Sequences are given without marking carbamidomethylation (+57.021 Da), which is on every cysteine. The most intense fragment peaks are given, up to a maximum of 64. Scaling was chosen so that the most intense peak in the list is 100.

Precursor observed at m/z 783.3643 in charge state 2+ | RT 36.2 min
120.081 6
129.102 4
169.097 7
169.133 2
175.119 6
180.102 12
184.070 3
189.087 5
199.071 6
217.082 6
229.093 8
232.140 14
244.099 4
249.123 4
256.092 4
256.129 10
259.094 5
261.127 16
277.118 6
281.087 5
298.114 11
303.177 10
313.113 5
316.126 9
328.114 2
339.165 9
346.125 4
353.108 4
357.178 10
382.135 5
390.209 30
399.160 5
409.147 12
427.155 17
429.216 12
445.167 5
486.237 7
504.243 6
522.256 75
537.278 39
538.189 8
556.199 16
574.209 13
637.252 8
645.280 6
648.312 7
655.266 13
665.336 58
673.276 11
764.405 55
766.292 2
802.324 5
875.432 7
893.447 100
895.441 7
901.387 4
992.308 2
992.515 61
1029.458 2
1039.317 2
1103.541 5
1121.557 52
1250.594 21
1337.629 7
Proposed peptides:
* GGGGSEEVEVQFSAGR: 0.99
Mods: none
Molecular formula: C64H100N20O26
Monoisotopic mass: 1564.7118 Da
Precursor mass error: +1.5 ppm
Protein: Carnosine N-methyltransferase (CARNMT1, Q8N4J0)
Location: 21-36
Taxon: Homo sapiens
Observed mass: 1564.714 Da
Labelled peaks:
* 120.081 = imm(F)
* 175.119 = y1
* 189.087 = int SE-CO
* 199.071 = int SE-H2O
* 217.082 = int SE
* 229.093 = b4
* 232.140 = y2
* 259.094 = int EE
* 298.114 = b5-H2O
* 303.177 = y3
* 316.126 = b5
* 328.114 = int SEE-H2O
* 339.165 = int EVQ-H2O
* 346.125 = int SEE
* 357.178 = int EVQ
* 390.209 = y4
* 427.155 = b6-H2O
* 445.167 = b6
* 504.243 = int EVQF
* 537.278 = y5
* 556.199 = b7-H2O
* 574.209 = b7
* 645.280 = a8
* 648.312 = y6-NH3
* 655.266 = b8-H2O
* 665.336 = y6
* 673.276 = b8
* 764.405 = y7
* 802.324 = b9
* 875.432 = y8-H2O
* 893.447 = y8
* 901.387 = b10
* 992.515 = y9
* 1103.541 = y10-H2O
* 1121.557 = y10
* 1250.594 = y11
* 1337.629 = y12

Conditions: The biological source of the sample is Homo sapiens. Fragmentation was carried out by HCD.